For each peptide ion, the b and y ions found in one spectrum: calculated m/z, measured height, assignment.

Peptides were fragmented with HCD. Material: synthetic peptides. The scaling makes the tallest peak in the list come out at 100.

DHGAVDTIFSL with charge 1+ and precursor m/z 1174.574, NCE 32
253.093 59 b2
310.115 52 b3
381.152 100 b4
480.220 64 b5
595.247 56 b6
696.295 72 b7
809.379 34 b8
956.447 20 b9

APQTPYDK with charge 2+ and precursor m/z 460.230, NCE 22
147.113 3 y1
169.097 11 b2
261.632 2 y4++
262.140 2 y2
297.156 3 b3
376.185 6 y6++
398.203 5 b4
424.711 100 y7++
522.256 10 y4
623.304 14 y5
658.320 1 b6
751.362 18 y6
773.346 2 b7
848.415 2 y7

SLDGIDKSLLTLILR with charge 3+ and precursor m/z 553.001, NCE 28
201.123 20 b2
401.287 20 y3
514.371 15 y4
615.419 45 y5
671.427 29 y12++
728.503 17 y6
728.940 100 y13++
816.410 8 b8
929.494 14 b9
1042.578 10 b10

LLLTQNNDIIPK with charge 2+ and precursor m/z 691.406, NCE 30
147.113 20 y1
227.175 75 b2
244.166 100 y2
340.259 8 b3
357.250 16 y3
441.307 5 b4
470.334 3 y4
471.256 4 y8++
521.780 4 y9++
578.322 5 y10++
585.361 3 y5
699.404 3 y6
813.446 19 y7
912.479 10 b8
941.505 15 y8
1025.563 9 b9
1042.553 39 y9
1155.637 26 y10

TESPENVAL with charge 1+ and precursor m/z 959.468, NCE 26
231.098 2 b2
318.130 4 b3
415.182 1 b4
416.250 2 y4
544.225 8 b5
642.346 53 y6
658.268 17 b6
729.378 29 y7
757.336 100 b7
828.373 39 b8

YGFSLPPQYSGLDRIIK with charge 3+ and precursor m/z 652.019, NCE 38
147.113 17 y1
221.092 23 b2
260.197 8 y2
368.160 3 b3
529.382 15 y4
568.277 2 b5
596.838 5 y10++
644.409 4 y5
645.364 41 y11++
693.891 100 y12++
814.515 13 y7
890.441 2 b8
901.547 29 y8
1064.610 40 y9
1192.668 13 y10
1289.721 33 y11
1386.774 20 y12

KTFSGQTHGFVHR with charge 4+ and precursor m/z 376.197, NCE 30
156.593 9 y2++
175.119 43 y1
251.470 8 y6+++
285.152 6 y7+++
308.172 9 y5++
312.178 37 y2
376.701 49 y6++
411.246 18 y3
427.225 36 y7++
444.222 4 b8++
472.733 12 b9++
519.765 37 y9++
521.272 10 b5
546.267 5 b10++
558.315 16 y4
563.281 100 y10++
615.336 65 y5
636.815 6 y11++
752.395 13 y6
853.443 9 y7

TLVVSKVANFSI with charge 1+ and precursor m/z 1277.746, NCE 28
215.139 15 b2
314.207 54 b3
413.276 36 b4
500.308 28 b5
628.403 28 b6
650.351 3 y6
727.471 100 b7
778.446 19 y7
798.508 67 b8
865.478 32 y8
912.551 27 b9
964.546 11 y9
1059.620 47 b10
1063.615 6 y10
1146.652 16 b11

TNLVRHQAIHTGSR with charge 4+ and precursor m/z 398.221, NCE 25
175.119 2 y1
210.614 6 y4++
216.098 25 b2
262.151 1 y2
279.143 12 y5++
290.491 1 y8+++
319.172 15 y3
329.182 3 b3
335.685 3 y6++
336.177 1 y9+++
361.209 1 b6++
371.204 5 y7++
388.211 9 y10+++
390.888 2 b10+++
420.220 28 y4
421.234 40 y11+++
424.570 5 b11+++
425.238 3 b7++
435.233 3 y8++
458.929 100 y12+++
460.757 5 b8++
496.943 61 y13+++
503.762 4 y9++
517.299 2 b9++
557.279 19 y5
581.813 3 y10++
584.352 1 b5
585.828 2 b10++
631.347 7 y11++
670.363 4 y6
687.889 1 y12++
721.410 1 b6
741.400 3 y7
869.459 1 y8
1033.590 1 b9

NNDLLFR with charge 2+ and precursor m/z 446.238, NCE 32
175.119 45 y1
229.093 22 b2
274.681 1 y4++
322.187 89 y2
344.120 16 b3
389.216 4 y6++
435.271 100 y3
457.204 1 b4
548.355 77 y4
663.382 68 y5
777.425 23 y6

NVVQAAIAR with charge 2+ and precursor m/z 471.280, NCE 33
175.119 8 y1
214.119 38 b2
215.642 1 y4++
246.156 4 y2
313.187 9 b3
315.190 1 y6++
359.240 4 y3
364.724 1 y7++
430.277 11 y4
441.246 1 b4
501.314 37 y5
512.283 1 b5
629.373 63 y6
728.441 100 y7
827.510 1 y8

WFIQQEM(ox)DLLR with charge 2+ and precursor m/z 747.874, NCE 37
175.119 49 y1
288.203 23 y2
334.155 100 b2
401.287 69 y3
447.239 13 b3
516.314 19 y4
575.298 4 b4
663.349 15 y5
792.392 24 y6
920.451 25 y7
1048.509 27 y8
1161.593 20 y9
1308.662 6 y10

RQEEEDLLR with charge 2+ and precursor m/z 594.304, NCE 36
175.119 68 y1
285.167 3 b2
288.203 5 y2
394.164 2 b6++
401.287 64 y3
414.210 7 b3
507.249 3 b8++
516.314 10 y4
543.252 11 b4
645.357 8 y5
672.295 11 b5
774.399 11 y6
787.322 100 b6
900.406 35 b7
903.442 13 y7
1013.490 21 b8
1031.500 17 y8

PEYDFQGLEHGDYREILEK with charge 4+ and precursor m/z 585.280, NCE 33
147.113 30 y1
227.103 50 b2
276.155 11 y2
389.239 8 y3
390.166 8 b3
420.551 7 y10+++
475.769 100 y7++
505.193 37 b4
520.267 4 y13+++
561.793 12 y9++
611.976 8 y15+++
630.323 43 y10++
650.318 6 y16+++
652.261 14 b5
704.673 8 y17+++
731.336 6 b18+++
751.386 13 y12++
779.897 61 y13++
843.926 11 y14++
917.460 18 y15++
974.974 21 y16++
1122.579 8 y9
1259.638 5 y10